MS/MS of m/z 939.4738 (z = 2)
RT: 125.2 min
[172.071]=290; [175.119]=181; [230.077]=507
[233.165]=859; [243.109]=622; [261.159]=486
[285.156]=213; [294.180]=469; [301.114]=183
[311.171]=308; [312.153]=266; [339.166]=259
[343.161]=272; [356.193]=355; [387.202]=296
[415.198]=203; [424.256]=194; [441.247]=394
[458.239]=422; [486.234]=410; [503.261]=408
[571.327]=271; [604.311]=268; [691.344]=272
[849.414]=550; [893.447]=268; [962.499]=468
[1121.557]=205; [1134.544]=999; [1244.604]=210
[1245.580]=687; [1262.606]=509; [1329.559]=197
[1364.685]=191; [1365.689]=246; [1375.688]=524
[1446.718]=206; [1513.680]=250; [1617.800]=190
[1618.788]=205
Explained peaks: 294.180 (y(2)+ +FK), 441.247 (y(3)+ +F), 604.311 (y(4)+ +Y), 691.344 (y(5)+ +S), 849.414 (y(7)+ +GT), 962.499 (y(8)+ +L), 1134.544 (y(10)+ +GD), 1262.606 (y(11)+ +Q), 1375.688 (y(12)+ +L), 1446.718 (y(13)+ +A), 1617.800 (y(15)+ +GN), 261.159 (b(2)+ +FL), 503.261 (b(5)+ +GNA), 1244.604 (y(11)-H2O+), 1245.580 (y(11)-NH3+), 415.198 (b(4)-NH3+), 486.234 (b(5)-NH3+), 233.165 (a(2)+), 172.071 (int GN), 243.109 (int GNA), 285.156 (int LGN), 301.114 (int QGD), 343.161 (int GDLG), 356.193 (int LGNA)
Peptide call: FLGNALQGDLGTSYFFK
ID confidence: 99%
Alternative assignments: none close
PTMs: none
Precursor mass error: -1.5 ppm
Explained intensity: 70%
Bond coverage: 11 of 16
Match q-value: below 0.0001
Protein: Oligopeptide/dipeptide ABC transporter, permease protein (SPO3775, Q5LLZ0)
Residues: 67-83

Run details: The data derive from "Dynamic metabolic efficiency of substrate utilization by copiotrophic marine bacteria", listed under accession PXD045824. Organisms in this study: Alteromonas macleodii and Ruegeria pomeroyi DSS-3. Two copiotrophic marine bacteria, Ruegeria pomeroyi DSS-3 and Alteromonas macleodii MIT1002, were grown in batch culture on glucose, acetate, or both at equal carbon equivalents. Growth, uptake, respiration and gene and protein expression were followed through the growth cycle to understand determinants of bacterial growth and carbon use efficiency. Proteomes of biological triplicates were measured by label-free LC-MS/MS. Sample details: strain: DSS-3; material: cells; medium: acetate. Digested with trypsin. Tandem mass spectra were obtained on Orbitrap Fusion.